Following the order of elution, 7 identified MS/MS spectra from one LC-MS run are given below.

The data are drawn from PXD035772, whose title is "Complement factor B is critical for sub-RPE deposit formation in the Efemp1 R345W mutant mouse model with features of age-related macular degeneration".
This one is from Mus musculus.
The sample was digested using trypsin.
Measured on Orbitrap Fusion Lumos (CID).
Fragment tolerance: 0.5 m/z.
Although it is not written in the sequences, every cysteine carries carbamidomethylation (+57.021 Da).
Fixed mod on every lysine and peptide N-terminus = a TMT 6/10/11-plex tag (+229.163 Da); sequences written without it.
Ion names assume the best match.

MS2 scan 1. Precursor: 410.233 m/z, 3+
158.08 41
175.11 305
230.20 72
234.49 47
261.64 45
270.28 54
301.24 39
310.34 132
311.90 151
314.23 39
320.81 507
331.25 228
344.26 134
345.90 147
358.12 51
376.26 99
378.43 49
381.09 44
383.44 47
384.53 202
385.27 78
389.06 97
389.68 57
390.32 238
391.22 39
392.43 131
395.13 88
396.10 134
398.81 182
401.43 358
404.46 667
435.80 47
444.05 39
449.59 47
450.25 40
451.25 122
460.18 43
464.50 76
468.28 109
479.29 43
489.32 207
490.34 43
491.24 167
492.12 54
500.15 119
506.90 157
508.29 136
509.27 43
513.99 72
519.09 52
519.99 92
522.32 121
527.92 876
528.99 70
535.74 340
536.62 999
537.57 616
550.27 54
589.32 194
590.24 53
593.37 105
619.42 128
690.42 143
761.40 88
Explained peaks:
- y1 +R, 175.11
- y2 +R, 331.25
- y3 +H, 468.28
- y4++ +A, 270.28
- b1 +N, 344.26
- b2 +F, 491.24
- b3 +Q, 619.42
- b4 +A, 690.42
- b4++, 345.90
- b5 +A, 761.40
- b7++ +HR, 527.92
- y1-NH3, 158.08
- y2-NH3, 314.23
- y3-NH3, 451.25
- y4-NH3, 522.32
- y5-NH3, 593.37
- parent-H2O+++, 404.46
- b2 M+1, 492.12
Candidate: NFQAAHRR
Confidence: 99%
Alternative assignments: none found
Matched intensity: 35%
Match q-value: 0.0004

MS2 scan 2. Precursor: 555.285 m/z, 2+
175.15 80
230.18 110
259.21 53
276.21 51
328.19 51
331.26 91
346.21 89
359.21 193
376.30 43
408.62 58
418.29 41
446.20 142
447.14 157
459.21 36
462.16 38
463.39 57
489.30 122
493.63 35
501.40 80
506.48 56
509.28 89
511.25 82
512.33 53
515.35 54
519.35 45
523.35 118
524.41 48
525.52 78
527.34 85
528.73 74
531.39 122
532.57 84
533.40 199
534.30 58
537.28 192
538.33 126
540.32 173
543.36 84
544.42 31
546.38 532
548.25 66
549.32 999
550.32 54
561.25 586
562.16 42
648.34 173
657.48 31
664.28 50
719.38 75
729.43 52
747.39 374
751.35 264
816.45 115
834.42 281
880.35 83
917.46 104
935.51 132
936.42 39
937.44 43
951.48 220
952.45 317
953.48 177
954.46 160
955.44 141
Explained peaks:
- y1 +R, 175.15
- y2 +T, 276.21
- y5 +SVS, 549.32
- y6 +D, 664.28
- y7 +S, 751.35
- y7++, 376.30
- b1 +E, 359.21
- b2 +S, 446.20
- b3 +D, 561.25
- b4 +S, 648.34
- b5 +V, 747.39
- b6 +S, 834.42
- b7 +T, 935.51
- y2-NH3, 259.21
- y3-NH3, 346.21
- b3-H2O, 543.36
- b5-H2O, 729.43
- b6-H2O, 816.45
- b7-H2O, 917.46
- a1, 331.26
- a2, 418.29
- a3, 533.40
- a5, 719.38
- parent-H2O++, 546.38
- b3-H2O M+1, 544.42
- y5 M+1, 550.32
- b3 M+1, 562.16
- b7 M+1, 936.42
Candidate: ESDSVSTR
Confidence: 99%
Alternative assignments: none found
Matched intensity: 59%
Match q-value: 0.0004

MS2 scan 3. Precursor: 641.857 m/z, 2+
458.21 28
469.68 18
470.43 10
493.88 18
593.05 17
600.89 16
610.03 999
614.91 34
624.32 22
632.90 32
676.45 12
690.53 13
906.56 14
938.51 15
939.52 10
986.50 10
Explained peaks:
- parent-H2O++, 632.90
Candidate: M[Oxidation]TETAQK
Confidence: 90%
Alternative assignments: none found
Matched intensity: 3%
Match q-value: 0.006

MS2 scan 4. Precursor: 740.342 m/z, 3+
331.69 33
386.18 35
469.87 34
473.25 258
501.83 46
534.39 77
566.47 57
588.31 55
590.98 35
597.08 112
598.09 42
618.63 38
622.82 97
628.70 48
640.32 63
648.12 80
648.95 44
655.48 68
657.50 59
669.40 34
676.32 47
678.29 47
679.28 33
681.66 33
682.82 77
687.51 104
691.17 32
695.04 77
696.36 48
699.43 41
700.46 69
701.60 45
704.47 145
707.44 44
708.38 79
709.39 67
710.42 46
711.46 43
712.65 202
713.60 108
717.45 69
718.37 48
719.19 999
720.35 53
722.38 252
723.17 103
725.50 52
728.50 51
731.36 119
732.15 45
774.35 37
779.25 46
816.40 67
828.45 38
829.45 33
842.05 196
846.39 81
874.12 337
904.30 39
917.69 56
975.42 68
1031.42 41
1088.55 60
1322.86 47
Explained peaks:
- y5, 473.25
- y6 +D, 588.31
- y7 +E, 717.45
- y8 +E, 846.39
- y9 +E, 975.42
- y10 +L, 1088.55
- b8++, 622.82
- b9++ +E, 687.51
- b11++ +EE, 816.40
- b12++ +D, 874.12
Candidate: RM[Oxidation]EPNEELEEEDSPGGR
Confidence: 99%
Alternative assignments: none found
Matched intensity: 21%
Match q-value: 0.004

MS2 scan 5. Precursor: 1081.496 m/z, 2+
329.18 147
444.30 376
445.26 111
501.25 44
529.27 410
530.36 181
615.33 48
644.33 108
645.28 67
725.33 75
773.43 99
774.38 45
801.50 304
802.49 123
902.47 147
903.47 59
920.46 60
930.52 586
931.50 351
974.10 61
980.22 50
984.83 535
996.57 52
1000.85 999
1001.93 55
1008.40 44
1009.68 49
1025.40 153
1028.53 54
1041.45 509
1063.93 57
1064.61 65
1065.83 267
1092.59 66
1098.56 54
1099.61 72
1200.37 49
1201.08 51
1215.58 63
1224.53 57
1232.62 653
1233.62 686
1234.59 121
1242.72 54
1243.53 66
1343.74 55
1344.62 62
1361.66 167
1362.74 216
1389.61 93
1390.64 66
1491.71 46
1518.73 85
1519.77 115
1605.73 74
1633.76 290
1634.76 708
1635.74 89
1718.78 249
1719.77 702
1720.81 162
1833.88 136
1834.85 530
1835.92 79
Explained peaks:
- y3 +GPR, 329.18
- y5 +AE, 529.27
- y6 +D, 644.33
- y7 +E, 773.43
- y8 +F, 920.46
- y10 +GS, 1064.61
- y12 +PA, 1232.62
- y13 +E, 1361.66
- y18, 1718.78
- b2 +VD, 444.30
- b3 +G, 501.25
- b5 +GG, 615.33
- b7 +GE, 801.50
- b8 +E, 930.52
- b10 +PA, 1098.56
- b12 +GS, 1242.72
- b13 +F, 1389.61
- b14 +E, 1518.73
- b15 +D, 1633.76
- y12-NH3, 1215.58
- y13-H2O, 1343.74
- y13-NH3, 1344.62
- b9-H2O, 1009.68
- b12-H2O, 1224.53
- a15, 1605.73
- a8 or y8-H2O, 902.47
- b17 or y19, 1833.88
- b2 M+1, 445.26
- b7 M+1, 802.49
- b8 M+1, 931.50
- b13 M+1, 1390.64
Candidate: VDGGGGEEPAGSFEDAEGPR
Confidence: 99%
Alternative assignments: none found
Matched intensity: 42%
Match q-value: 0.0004

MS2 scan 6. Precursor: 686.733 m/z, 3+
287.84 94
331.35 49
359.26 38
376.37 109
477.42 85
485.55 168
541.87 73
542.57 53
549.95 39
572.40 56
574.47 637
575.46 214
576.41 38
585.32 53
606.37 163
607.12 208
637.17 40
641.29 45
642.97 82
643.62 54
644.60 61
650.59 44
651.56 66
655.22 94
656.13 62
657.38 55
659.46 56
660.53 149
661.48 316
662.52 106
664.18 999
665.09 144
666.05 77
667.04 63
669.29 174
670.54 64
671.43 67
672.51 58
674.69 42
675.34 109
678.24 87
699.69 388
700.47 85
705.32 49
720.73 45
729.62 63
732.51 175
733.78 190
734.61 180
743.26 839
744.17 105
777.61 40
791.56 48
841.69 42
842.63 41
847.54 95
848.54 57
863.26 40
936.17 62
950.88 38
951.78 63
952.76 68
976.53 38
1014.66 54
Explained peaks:
- y1 +K, 376.37
- y2 +T, 477.42
- y3 +P, 574.47
- y3++, 287.84
- y4 +S, 661.48
- y5 +A, 732.51
- y6 +D, 847.54
- y7 +E, 976.53
- b6++, 485.55
- b7++ +I, 541.87
- b8++ +E, 606.37
- b9++ +D, 664.18
- b10++ +A, 699.69
- b11++ +S, 743.26
- b12++ +P, 791.56
- y3 M+1, 575.46
- y4 M+1, 662.52
- y6 M+1, 848.54
Candidate: LREVIEIEDASPTK
Confidence: 99%
Alternative assignments: none found
Matched intensity: 58%
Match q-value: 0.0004

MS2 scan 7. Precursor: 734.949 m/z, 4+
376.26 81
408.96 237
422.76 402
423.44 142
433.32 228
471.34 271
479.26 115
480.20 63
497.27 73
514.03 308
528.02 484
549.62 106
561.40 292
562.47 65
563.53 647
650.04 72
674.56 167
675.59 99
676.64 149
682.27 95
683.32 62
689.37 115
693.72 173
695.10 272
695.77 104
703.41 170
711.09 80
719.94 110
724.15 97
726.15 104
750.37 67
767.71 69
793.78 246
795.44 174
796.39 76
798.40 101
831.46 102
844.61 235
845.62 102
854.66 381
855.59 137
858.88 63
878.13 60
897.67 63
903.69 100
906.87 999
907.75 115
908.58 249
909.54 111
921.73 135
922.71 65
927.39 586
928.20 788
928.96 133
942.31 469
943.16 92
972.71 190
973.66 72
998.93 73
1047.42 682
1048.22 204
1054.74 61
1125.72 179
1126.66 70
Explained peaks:
- y8, 854.66
- y10++ +SK, 650.04
- y11++ +S, 693.72
- y12++ +I, 750.37
- y13++ +S, 793.78
- y15++ +PE, 906.87
- y16++ +A, 942.31
- y17++ +I, 998.93
- y18++ +P, 1047.42
- b3 +KQE, 844.61
- b3++, 422.76
- b4++ +P, 471.34
- b5 +I, 1054.74
- b5++, 528.02
- b6 +A, 1125.72
- b6++, 563.53
- b8++ +PE, 676.64
- b9++ +S, 719.94
- b16+++, 798.40
- b17+++ +V, 831.46
- y15-H2O++, 897.67
- b10-H2O++, 767.71
- b3 M+1, 845.62
- y8 M+1, 855.59
- b6 M+1, 1126.66
Candidate: KQEPIAPESISSKPVIVTGLR
Confidence: 99%
Alternative assignments: none found
Matched intensity: 50%
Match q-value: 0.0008